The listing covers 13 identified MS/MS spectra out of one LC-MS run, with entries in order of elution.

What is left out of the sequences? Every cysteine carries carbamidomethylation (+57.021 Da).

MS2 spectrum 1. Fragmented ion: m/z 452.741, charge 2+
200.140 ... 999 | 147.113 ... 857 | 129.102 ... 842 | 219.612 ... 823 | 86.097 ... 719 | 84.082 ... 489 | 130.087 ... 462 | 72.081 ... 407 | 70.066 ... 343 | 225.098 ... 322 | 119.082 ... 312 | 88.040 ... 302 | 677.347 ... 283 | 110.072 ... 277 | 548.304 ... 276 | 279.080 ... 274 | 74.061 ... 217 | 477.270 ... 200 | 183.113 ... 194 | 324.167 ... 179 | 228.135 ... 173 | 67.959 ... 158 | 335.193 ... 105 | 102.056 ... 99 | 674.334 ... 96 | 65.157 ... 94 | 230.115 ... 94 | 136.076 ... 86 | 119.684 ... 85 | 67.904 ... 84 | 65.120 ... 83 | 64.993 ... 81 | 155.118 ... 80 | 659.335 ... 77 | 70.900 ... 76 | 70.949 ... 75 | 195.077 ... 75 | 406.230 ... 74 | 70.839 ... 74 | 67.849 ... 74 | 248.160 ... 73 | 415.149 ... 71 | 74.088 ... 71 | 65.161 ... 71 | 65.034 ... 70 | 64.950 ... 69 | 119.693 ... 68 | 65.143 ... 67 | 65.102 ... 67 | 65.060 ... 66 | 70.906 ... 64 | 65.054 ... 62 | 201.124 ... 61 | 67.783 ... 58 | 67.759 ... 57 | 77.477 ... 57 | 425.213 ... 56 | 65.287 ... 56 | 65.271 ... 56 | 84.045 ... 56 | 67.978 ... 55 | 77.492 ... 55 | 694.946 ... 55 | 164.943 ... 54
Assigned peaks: y1 = 147.113; y2 = 248.160; y3 = 335.193; y4 = 406.230; y5 = 477.270; y6 = 548.304; y7 = 677.347; b2 = 228.135; y1-H2O = 129.102; y1-NH3 = 130.087; y7-H2O = 659.335; a2 = 200.140; int(AAS) = 230.115; imm T = 74.061; imm E-H2O = 84.045; imm K-NH3 = 84.082; imm L/I = 86.097; imm E = 102.056
Interpretation: NLEAAASTK (99%)

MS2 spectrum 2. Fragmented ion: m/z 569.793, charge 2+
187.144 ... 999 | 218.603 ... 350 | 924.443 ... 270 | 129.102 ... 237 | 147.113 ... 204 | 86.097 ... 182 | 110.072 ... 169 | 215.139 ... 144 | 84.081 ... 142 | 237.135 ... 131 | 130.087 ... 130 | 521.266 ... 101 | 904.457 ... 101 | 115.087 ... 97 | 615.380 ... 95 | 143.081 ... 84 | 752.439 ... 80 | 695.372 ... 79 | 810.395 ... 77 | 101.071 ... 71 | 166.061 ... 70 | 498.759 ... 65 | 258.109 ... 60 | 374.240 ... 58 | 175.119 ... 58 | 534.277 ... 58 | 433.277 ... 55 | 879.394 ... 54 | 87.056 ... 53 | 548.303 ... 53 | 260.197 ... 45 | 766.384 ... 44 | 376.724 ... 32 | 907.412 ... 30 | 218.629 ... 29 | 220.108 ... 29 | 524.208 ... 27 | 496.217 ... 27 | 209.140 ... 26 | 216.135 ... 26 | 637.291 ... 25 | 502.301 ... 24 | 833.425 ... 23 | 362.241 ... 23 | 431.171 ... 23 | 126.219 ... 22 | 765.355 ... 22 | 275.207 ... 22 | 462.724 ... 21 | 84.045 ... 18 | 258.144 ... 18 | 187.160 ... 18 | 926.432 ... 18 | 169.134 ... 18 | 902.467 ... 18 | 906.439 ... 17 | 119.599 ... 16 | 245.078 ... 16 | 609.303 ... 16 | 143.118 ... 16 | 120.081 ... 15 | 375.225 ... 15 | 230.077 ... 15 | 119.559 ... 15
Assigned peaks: y1 = 147.113; y2 = 260.197; y3 = 374.240; y4 = 502.301; y5 = 615.380; y6 = 752.439; y6 2+ = 376.724; y8 2+ = 498.759; y9 2+ = 534.277; b2 = 143.081; b3 = 258.109; b5 = 524.208; b6 = 637.291; b7 = 765.355; b8 = 879.394; y1-H2O = 129.102; y1-NH3 = 130.087; a2 = 115.087; a5 = 496.217; a6 = 609.303; imm E-H2O = 84.045; imm K-NH3 = 84.081; imm L/I = 86.097; imm N = 87.056; imm Q = 101.071; imm H = 110.072
Interpretation: AADEHLQNLK (90%)

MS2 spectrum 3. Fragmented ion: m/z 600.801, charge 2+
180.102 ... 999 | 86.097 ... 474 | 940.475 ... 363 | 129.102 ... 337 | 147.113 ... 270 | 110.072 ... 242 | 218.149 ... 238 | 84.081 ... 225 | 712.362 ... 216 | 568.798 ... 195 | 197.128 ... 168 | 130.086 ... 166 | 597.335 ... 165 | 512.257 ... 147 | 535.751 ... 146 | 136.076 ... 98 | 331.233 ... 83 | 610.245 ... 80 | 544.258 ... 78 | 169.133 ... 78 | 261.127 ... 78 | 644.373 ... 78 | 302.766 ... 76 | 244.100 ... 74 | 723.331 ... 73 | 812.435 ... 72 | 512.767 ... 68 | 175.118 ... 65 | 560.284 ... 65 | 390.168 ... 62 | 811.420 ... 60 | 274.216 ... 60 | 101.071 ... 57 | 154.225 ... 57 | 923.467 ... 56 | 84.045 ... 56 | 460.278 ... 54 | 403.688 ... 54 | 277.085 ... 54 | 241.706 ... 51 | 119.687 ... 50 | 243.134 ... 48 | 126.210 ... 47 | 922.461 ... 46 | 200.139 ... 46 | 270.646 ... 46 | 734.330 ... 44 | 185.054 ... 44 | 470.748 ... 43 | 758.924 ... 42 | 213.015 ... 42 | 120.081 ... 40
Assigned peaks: y1 = 147.113; y2 = 218.149; y3 = 331.233; y4 = 460.278; y5 = 597.335; y6 = 712.362; y7 = 811.420; y8 = 940.475; y9 2+ = 544.258; b2 = 261.127; b3 = 390.168; y1-H2O = 129.102; y1-NH3 = 130.086; y2-H2O = 200.139; y8-H2O = 922.461; y9-CH4SO 2+ = 512.257; y9-NH3 2+ = 535.751; b2-CH4SO = 197.128; precursor-CH4SO 2+ = 568.798; int(EI) = 243.134; int(M(+15.99)E) = 277.085; imm E-H2O = 84.045; imm K-NH3 = 84.081; imm L/I = 86.097; imm H = 110.072
Interpretation: LM(+15.99)EVDHEIAK (99%)

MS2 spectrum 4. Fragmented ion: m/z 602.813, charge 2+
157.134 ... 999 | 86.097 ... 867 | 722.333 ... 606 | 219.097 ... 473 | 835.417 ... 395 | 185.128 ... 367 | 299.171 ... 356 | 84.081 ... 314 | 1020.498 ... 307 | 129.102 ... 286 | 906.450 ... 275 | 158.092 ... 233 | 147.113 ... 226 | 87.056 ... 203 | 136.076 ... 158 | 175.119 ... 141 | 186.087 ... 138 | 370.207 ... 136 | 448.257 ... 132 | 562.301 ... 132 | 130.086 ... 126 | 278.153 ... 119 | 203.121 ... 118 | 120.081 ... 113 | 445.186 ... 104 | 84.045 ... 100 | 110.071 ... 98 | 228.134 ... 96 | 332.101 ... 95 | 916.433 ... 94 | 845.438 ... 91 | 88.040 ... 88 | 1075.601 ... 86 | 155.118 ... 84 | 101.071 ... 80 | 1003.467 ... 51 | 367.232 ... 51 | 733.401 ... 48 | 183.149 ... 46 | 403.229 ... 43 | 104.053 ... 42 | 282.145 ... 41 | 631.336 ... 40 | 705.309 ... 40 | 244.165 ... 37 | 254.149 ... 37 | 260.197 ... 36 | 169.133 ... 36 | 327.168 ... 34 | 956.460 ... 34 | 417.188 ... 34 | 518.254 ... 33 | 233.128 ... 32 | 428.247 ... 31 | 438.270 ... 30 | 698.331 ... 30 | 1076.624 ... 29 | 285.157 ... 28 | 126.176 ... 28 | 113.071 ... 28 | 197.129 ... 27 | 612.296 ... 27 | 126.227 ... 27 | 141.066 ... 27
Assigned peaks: y1 = 147.113; y2 = 278.153; y4 = 448.257; y5 = 562.301; y6 = 722.333; y7 = 835.417; y8 = 906.450; y9 = 1020.498; b2 = 185.128; b3 = 299.171; b4 = 370.207; y1-H2O = 129.102; y1-NH3 = 130.086; y6-NH3 = 705.309; y9-NH3 = 1003.467; b3-NH3 = 282.145; a2 = 157.134; int(NA-CO) = 158.092; int(NA) = 186.087; int(LN) = 228.134; int(NGL) = 285.157; int(CNG) = 332.101; int(LCNG) = 445.186; imm K-NH3 = 84.081; imm L/I = 86.097; imm N = 87.056; imm M = 104.053
Interpretation: ALNALCNGLMK (99%)

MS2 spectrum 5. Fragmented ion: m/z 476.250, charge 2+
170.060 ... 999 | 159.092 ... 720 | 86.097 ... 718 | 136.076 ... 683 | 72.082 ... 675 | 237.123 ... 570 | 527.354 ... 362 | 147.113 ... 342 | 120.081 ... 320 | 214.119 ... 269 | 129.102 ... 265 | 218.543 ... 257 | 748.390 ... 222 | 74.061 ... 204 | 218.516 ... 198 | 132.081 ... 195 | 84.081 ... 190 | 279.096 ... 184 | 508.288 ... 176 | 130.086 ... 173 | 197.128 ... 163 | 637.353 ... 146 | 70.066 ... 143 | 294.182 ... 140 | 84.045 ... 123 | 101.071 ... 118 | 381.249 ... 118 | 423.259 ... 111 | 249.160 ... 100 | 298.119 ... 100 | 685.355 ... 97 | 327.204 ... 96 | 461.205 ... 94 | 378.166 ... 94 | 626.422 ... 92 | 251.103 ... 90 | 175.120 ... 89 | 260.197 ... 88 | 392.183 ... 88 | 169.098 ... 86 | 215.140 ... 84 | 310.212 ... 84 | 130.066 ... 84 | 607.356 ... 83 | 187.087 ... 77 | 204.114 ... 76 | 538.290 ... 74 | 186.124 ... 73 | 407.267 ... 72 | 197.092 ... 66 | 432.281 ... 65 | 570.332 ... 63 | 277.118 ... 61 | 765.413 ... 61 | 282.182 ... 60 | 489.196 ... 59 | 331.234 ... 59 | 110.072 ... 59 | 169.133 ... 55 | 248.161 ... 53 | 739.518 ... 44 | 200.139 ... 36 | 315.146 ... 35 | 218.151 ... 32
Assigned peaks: y1 = 147.113; y2 = 260.197; y3 = 423.259; y4 = 538.290; y5 = 637.353; y6 = 765.413; b2 = 315.146; y1-H2O = 129.102; y1-NH3 = 130.086; y6-NH3 = 748.390; b2-NH3 = 298.119; int(VDY) = 378.166; int(DYL) = 392.183; imm V = 72.082; imm Q-NH3 = 84.045; imm K-NH3 = 84.081; imm L/I = 86.097; imm Q = 101.071; imm Y = 136.076; imm W = 159.092
Interpretation: WQVDYLK (99%)
Further peaks fit a co-eluting peptide: VNIVPVIAK/2 at m/z 476.81, with b2 = 214.119; y2 = 218.151; b3 = 327.204; y3 = 331.234; y5 = 527.354; y6 = 626.422

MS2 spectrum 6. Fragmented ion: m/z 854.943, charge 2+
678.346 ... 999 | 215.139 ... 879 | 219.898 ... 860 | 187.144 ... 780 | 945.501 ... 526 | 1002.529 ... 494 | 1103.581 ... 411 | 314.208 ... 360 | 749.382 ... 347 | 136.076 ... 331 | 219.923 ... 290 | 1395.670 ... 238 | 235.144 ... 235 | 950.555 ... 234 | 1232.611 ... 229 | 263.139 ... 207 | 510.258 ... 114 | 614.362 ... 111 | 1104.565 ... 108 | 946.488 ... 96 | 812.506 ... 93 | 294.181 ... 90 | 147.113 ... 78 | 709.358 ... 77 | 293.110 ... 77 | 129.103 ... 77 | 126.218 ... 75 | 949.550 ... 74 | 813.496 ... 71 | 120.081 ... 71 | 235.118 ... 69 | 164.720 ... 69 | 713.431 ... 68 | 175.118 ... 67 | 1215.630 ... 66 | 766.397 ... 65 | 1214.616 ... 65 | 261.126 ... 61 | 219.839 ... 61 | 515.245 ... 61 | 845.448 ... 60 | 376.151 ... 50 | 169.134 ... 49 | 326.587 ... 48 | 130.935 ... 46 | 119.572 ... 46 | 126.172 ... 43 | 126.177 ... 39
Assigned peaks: y1 = 147.113; y2 = 294.181; y4 = 510.258; y6 = 678.346; y7 = 749.382; y9 = 945.501; y10 = 1002.529; y11 = 1103.581; y12 = 1232.611; y13 = 1395.670; b2 = 215.139; b3 = 314.208; y1-H2O = 129.103; y12-H2O = 1214.616; a2 = 187.144; int(VY-CO) = 235.144; int(VY) = 263.139; imm F = 120.081; imm Y = 136.076; y12-H2O iso1 = 1215.630
Interpretation: TIVYETGPVAPASEFK (99%)

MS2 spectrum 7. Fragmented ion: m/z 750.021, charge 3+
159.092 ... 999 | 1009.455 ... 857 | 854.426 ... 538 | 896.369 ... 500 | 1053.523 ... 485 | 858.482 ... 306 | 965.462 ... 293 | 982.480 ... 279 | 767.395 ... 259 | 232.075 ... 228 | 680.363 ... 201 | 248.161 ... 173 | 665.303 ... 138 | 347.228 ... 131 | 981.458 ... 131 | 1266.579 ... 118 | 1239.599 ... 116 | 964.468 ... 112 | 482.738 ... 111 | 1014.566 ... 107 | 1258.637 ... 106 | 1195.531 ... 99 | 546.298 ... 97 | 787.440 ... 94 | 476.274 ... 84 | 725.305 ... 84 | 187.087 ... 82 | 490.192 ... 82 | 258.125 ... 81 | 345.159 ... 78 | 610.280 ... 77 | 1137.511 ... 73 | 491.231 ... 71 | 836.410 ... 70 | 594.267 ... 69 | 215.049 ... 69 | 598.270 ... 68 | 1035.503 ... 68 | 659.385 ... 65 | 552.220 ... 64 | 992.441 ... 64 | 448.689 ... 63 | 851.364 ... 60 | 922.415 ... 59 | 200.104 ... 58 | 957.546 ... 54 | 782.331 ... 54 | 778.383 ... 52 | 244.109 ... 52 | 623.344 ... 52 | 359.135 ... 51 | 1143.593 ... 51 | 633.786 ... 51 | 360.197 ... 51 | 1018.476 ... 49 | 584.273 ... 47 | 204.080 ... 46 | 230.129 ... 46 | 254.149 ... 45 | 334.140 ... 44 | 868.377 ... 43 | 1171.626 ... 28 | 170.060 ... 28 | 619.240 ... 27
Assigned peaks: y2 = 248.161; y3 = 347.228; y4 = 476.274; y5 = 623.344; y6 = 680.363; y7 = 767.395; y8 = 854.426; y9 = 982.480; y10 = 1053.523; y11 = 1239.599; b2 = 232.075; b3 = 345.159; b6 = 610.280; b7 = 725.305; b8 = 782.331; b9 = 896.369; b9 2+ = 448.689; b10 = 1009.455; b11 = 1195.531; b11 2+ = 598.270; b12 = 1266.579; b12 2+ = 633.786; y4-NH3 2+ = 230.129; y8-H2O = 836.410; y9-H2O = 964.468; y9-NH3 = 965.462; y9-H2O 2+ = 482.738; y10-H2O = 1035.503; a2 = 204.080; a9 = 868.377; a10 = 981.458; int(AQ) = 200.104; int(WA) = 258.125; int(GFE) = 334.140; imm W = 159.092
Interpretation: ACIAGHDGNIWAQSSGFEVTK (99%)

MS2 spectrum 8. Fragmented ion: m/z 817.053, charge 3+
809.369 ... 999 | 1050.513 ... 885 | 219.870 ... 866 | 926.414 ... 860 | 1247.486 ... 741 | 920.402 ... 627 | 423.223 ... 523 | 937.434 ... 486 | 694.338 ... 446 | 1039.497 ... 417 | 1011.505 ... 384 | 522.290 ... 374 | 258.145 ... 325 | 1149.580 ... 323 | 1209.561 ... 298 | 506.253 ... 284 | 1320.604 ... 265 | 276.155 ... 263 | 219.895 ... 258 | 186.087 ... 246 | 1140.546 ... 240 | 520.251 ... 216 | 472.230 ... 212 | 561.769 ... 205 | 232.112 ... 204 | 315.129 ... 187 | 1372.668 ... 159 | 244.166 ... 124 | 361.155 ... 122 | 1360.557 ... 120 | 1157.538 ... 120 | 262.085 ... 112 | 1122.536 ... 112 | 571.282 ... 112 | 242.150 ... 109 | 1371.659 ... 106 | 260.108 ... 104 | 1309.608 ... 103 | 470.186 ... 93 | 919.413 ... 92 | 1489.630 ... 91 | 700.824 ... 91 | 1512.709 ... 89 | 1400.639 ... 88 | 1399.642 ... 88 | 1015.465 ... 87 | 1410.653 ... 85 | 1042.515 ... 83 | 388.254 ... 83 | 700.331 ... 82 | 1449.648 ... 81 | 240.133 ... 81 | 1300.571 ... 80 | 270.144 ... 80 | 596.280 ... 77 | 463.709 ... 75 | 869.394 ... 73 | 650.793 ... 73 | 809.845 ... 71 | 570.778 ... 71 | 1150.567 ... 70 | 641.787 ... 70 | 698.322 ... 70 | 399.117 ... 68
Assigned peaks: y2 = 276.155; y3 = 423.223; y4 = 522.290; y6 = 694.338; y7 = 809.369; y8 = 937.434; y9 = 1050.513; y10 = 1149.580; y11 = 1309.608; y12 = 1410.653; b3 = 472.230; b5 = 698.322; b8 = 869.394; b9 = 926.414; b9 2+ = 463.709; b10 = 1039.497; b10 2+ = 520.251; b11 = 1140.546; b11 2+ = 570.778; b12 = 1300.571; b12 2+ = 650.793; b13 = 1399.642; b13 2+ = 700.331; b14 = 1512.709; y2-H2O = 258.145; y8-H2O = 919.413; y8-NH3 = 920.402; b11-H2O = 1122.536; b11-H2O 2+ = 561.769; b12-H2O 2+ = 641.787; a10 = 1011.505; int(CV-CO) = 232.112; int(LQ) = 242.150; int(CV) = 260.108; int(TC) = 262.085; int(TCV) = 361.155; b13 iso1 = 1400.639
Interpretation: WERPEGGGGITCVLQDGDVFEK (99%)

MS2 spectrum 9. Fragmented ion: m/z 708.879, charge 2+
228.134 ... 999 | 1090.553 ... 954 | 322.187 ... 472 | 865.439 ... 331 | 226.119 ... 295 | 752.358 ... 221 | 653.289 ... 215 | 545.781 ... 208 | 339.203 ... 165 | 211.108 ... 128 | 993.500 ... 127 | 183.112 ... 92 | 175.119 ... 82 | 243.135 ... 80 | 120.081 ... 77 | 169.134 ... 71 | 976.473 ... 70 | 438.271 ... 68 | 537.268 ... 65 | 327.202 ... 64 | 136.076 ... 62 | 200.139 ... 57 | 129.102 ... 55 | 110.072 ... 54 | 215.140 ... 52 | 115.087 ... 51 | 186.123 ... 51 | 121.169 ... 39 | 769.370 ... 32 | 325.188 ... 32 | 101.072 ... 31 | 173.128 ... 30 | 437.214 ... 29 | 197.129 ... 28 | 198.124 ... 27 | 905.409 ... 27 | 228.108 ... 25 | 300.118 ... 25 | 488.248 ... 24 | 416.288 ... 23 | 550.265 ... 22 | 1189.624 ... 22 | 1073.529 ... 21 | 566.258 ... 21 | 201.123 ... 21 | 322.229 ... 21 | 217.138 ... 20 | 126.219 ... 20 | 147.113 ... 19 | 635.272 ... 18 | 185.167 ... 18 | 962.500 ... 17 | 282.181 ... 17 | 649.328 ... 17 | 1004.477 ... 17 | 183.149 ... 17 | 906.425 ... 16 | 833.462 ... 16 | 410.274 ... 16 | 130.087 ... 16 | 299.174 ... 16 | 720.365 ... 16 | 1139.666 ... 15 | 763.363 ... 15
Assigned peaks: y1 = 175.119; y2 = 322.187; y3 = 437.214; y4 = 566.258; y5 = 653.289; y6 = 752.358; y7 = 865.439; y8 = 993.500; y9 = 1090.553; y9 2+ = 545.781; y10 = 1189.624; b2 = 228.134; b3 = 327.202; y5-H2O = 635.272; y8-NH3 = 976.473; y8-H2O 2+ = 488.248; y9-NH3 = 1073.529; y9-NH3 2+ = 537.268; b2-NH3 = 211.108; a2 = 200.139; int(VP-CO) = 169.134; int(VP) = 197.129; int(PQ-CO) = 198.124; int(PQ) = 226.119; int(VPQ) = 325.188; int(PQL) = 339.203; int(VPQL) = 438.271; imm Q = 101.072; imm F = 120.081
Interpretation: LNVPQLVSEDFR (99%)

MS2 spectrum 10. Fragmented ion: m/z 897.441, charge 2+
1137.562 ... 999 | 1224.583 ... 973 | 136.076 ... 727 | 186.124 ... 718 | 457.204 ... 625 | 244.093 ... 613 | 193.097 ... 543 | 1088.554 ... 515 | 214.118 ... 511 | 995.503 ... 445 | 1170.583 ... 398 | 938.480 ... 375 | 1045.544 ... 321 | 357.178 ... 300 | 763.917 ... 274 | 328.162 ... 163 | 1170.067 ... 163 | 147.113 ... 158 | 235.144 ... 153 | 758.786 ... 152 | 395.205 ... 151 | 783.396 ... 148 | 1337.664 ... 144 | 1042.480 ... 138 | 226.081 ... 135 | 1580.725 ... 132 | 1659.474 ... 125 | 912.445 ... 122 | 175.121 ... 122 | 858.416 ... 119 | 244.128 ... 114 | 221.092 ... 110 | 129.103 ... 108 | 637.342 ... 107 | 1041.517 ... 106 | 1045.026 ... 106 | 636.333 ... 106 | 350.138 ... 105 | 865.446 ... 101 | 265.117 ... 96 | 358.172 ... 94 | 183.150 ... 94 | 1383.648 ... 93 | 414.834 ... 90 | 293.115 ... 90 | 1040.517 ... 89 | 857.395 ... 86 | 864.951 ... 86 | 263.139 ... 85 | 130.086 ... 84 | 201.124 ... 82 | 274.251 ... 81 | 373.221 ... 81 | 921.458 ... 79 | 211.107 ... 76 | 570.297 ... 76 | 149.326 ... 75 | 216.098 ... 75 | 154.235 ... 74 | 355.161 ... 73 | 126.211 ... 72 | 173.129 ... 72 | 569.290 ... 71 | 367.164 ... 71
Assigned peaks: y1 = 147.113; y5 = 636.333; y6 = 783.396; y7 = 912.445; y8 = 1040.517; y9 = 1137.562; y9 2+ = 569.290; y10 = 1224.583; y11 = 1337.664; b2 = 214.118; b3 = 328.162; b4 = 457.204; b5 = 570.297; y1-H2O = 129.103; y1-NH3 = 130.086; a2 = 186.124; int(PQE) = 355.161; int(NEI) = 357.178; y8 iso1 = 1041.517
Interpretation: NVNEISPQEFNDLFK (99%)

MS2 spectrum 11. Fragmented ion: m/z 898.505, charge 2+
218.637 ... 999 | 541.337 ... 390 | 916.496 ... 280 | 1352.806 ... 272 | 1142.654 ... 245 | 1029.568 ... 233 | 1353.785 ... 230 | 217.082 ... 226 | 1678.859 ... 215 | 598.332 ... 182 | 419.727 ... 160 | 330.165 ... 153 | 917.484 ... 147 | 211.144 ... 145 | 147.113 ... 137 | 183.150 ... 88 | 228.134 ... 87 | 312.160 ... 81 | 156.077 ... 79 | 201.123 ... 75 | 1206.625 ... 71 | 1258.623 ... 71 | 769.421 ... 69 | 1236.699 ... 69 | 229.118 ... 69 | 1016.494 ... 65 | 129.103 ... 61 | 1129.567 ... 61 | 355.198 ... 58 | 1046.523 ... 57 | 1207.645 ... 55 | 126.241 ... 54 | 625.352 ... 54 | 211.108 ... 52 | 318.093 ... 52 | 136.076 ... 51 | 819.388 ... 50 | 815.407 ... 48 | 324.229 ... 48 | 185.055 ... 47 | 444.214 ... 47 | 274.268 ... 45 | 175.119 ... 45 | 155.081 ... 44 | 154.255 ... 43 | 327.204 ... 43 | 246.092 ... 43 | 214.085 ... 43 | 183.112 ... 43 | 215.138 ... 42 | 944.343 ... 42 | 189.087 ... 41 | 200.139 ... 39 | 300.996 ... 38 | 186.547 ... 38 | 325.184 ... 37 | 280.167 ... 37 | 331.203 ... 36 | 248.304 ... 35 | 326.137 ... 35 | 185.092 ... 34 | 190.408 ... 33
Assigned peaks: y1 = 147.113; y5 = 541.337; y7 = 769.421; y8 = 916.496; y9 = 1029.568; y10 = 1142.654; y12 = 1352.806; b2 = 217.082; b3 = 330.165; b4 = 444.214; y1-H2O = 129.103; b3-H2O = 312.160; a2 = 189.087; int(PIL) = 324.229
Interpretation: TDLNPILIFNNPPSIK (99%)

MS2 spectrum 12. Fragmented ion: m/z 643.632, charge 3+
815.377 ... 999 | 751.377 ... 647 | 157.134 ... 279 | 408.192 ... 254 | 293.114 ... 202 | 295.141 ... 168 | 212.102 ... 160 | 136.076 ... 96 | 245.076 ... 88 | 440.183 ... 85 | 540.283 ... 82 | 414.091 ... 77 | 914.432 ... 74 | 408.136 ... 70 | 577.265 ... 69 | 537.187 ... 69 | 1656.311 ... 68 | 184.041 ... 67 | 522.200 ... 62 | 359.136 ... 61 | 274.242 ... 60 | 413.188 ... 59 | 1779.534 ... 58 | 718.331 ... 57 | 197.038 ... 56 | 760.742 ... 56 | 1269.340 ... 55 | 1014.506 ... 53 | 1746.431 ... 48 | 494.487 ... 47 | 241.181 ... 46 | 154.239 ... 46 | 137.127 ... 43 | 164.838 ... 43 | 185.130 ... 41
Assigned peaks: y5 = 718.331; y6 = 815.377; y6 2+ = 408.192; y7 = 914.432; b2 = 185.130; y4-CH4SO = 540.283; y6-CH4SO = 751.377; a2 = 157.134; int(PN) = 212.102; int(DE) = 245.076; int(EY) = 293.114; int(PNM(+15.99)) = 359.136; int(YEF) = 440.183; int(PNM(+15.99)Y) = 522.200; int(DEYE) = 537.187; imm Y = 136.076
Interpretation: AIDEYEFFVPNM(+15.99)YFK (90%)

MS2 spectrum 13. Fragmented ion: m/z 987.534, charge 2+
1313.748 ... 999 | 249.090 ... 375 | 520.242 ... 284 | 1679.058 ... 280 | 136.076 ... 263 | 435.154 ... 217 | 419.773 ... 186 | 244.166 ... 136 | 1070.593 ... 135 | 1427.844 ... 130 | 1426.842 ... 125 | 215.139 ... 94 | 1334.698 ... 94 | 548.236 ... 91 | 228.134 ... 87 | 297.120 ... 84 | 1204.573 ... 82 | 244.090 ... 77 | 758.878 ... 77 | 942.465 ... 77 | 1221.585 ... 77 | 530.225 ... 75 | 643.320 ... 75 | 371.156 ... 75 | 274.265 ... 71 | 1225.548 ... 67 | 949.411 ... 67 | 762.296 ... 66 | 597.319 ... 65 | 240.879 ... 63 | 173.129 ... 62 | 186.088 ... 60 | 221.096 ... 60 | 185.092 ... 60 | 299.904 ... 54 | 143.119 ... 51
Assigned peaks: y2 = 244.166; y11 = 1313.748; y12 = 1426.842; b2 = 249.090; b4 = 435.154; b5 = 548.236; b2-CH4SO = 185.092; b4-CH4SO = 371.156; b5-H2O = 530.225; b6-H2O = 643.320; a2 = 221.096; a5 = 520.242; y12 iso1 = 1427.844
Interpretation: M(+15.99)TEGILPDILFNELKPK (90%)

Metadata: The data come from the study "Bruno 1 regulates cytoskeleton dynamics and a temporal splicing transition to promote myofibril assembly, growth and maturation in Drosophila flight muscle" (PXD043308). Sample species: Drosophila melanogaster. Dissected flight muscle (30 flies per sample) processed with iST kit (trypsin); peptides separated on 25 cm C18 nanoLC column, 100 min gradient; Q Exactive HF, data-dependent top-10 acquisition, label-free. Sample details: material: flight muscle. For digestion, trypsin was used. Which instrument and fragmentation? Q Exactive HF and HCD.